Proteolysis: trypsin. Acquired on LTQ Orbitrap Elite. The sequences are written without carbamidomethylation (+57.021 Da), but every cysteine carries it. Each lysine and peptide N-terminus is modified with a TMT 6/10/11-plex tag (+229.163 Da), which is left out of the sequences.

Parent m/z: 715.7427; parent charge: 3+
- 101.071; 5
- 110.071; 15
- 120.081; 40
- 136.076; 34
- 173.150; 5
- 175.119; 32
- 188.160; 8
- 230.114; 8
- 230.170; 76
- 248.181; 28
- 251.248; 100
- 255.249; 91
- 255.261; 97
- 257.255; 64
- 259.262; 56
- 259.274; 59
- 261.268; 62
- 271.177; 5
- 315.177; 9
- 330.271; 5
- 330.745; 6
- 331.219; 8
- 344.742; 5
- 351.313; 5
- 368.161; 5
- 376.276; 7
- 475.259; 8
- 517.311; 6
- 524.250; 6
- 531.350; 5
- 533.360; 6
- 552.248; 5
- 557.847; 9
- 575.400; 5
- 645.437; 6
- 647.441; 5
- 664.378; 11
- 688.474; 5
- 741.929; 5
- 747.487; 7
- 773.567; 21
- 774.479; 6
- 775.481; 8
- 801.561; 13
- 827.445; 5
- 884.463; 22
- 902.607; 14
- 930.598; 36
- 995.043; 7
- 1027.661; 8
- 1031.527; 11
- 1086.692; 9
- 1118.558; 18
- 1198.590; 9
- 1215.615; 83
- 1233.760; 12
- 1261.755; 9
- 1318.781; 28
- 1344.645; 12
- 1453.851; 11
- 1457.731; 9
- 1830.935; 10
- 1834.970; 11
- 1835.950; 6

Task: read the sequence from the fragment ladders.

Neutral mass 2144.206 Da (precursor m/z 715.7427, 3+).

Series: y; read from: C-terminus; start: water plus a proton (19.018):
y1 175.119: +156.101 = R
y? 517.311: +342.192 = perhaps R + W (order unknown)
y? 664.378: +147.067 = F
y? 827.445: +163.067 = Y
y? 884.463: +57.018 = G
y? 1031.527: +147.064 = F
y? 1118.558: +87.031 = S
y? 1215.615: +97.057 = P
y? 1344.645: +129.030 = E
y? 1457.731: +113.086 = L/I
Subtract the last y ion from the whole peptide (MH+): 687.48 = perhaps K(+229.16) + T, after taking off the terminal +229.16 (order unknown)

b ions read from the N-terminal end; the starting point is a proton (1.007):
b1 331.219: +330.212 = T with the terminal +229.16
b2 688.474: +357.255 = K(+229.16)
b3 801.561: +113.087 = L/I
b4 930.598: +129.037 = E
b5 1027.661: +97.063 = P
b7 1261.755: +234.094 = perhaps A + Y, or F + S, or H + P (order unknown)
b8 1318.781: +57.026 = G

Sequence with mass gaps: TKLEPSFGYF[342.192]R. Leu and Ile weigh the same, so both are written L.

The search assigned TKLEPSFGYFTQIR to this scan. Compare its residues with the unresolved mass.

TQI accounts for the 342.192 gap (calc. 342.190).
Total: 2144.204 Da calculated, 2144.206 Da from the precursor.

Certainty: near certain
Annotation:
y10 1215.62
whole tag 230.17
imm(F) 120.08
b4 930.60
imm(Y) 136.08
y1 175.12
b8 1318.78
y7 884.46
a3 773.57
y9 1118.56
a4 902.61
b3 801.56
y11 1344.65
a7 1233.76
y8 1031.53
y5 664.38
b6²⁺ 557.85
b7 1261.76
y12 1457.73
y10-NH3 1198.59
b1 331.22
b5 1027.66
y4 517.31
int FGY 368.16
imm(Q) 101.07
y2-NH3 271.18
b2²⁺ 344.74
y6 827.45
b2 688.47
int PSFGY 552.25